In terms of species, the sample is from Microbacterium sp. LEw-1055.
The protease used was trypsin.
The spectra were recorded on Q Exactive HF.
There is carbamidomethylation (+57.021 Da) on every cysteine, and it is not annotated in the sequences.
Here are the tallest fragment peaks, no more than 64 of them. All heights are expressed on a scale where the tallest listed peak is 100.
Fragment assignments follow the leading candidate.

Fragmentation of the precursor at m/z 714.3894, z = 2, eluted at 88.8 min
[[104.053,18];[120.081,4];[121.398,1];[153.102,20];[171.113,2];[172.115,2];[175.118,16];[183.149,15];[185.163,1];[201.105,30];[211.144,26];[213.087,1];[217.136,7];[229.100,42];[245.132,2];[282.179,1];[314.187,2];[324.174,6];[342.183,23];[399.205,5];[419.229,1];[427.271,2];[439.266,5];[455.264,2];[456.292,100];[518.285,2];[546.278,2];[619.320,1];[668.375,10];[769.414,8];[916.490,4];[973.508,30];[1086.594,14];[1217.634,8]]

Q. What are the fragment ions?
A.
  175.118 y1
  456.292 y4
  668.375 y6
  769.414 y7
  916.490 y8
  973.508 y9
  1086.594 y10
  1217.634 y11
  211.144 b2
  342.183 b3
  455.264 b4
  439.266 y4-NH3
  324.174 b3-H2O
  183.149 a2
  314.187 a3
  427.271 a4
  171.113 int. IG
  201.105 int. PM-CO
  213.087 int. PD
  217.136 int. MI-CO
  229.100 int. PM
  245.132 int. MI
  282.179 int. PAI
  399.205 int. PMIG
  419.229 int. IGFT
  546.278 int. PMIGF
  104.053 immonium M
  120.081 immonium F

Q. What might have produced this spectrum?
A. IPMIGFTPDPAIR, probability 0.99

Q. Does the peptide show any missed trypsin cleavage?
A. No missed sites.

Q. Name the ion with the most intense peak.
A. m/z 456.292 = y4; the last 4 residues (PAIR), charge 1+.

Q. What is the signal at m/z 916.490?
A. m/z 916.490 corresponds to y8, i.e. the last 8 residues (FTPDPAIR), charge 1+.